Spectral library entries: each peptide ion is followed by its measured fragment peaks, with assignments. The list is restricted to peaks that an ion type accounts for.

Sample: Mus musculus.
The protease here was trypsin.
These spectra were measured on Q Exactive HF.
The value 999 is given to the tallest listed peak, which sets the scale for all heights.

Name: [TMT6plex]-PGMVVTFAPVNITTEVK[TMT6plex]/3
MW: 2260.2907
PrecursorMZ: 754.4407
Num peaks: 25
120.081 999 imm F
169.098 88 internal AP
169.134 530 internal PV-CO
197.129 352 internal PV
200.140 155 internal NI-CO
228.135 94 internal NI
230.171 785 whole tag
311.172 592 internal PVN
376.276 879 y1
384.245 97 b2
475.345 599 y2
487.290 117 a3
515.286 505 b3
586.359 160 a4
604.388 314 y3
614.355 731 b4
705.436 424 y4
713.423 546 b5
796.461 572 b6-H2O
806.484 494 y5
814.471 629 b6
933.544 163 a7
943.530 213 b7-H2O
961.540 387 b7
1032.577 601 b8
ID confidence: 99%

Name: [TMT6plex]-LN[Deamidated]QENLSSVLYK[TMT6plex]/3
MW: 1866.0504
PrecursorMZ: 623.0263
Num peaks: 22
102.056 142 imm E
136.076 252 imm Y
230.171 638 whole tag
315.260 73 a1
343.255 208 b1
376.276 775 y1
458.282 508 b2
539.340 999 y2
558.346 62 a3
586.341 402 b3
652.425 533 y3
687.388 117 a4
715.384 568 b4
751.491 79 y4
801.433 138 a5
829.427 943 b5
838.523 81 y5
914.513 76 a6
925.560 67 y6
942.510 118 b6
1011.535 59 b7-H2O
1098.566 209 b8-H2O
ID confidence: 99%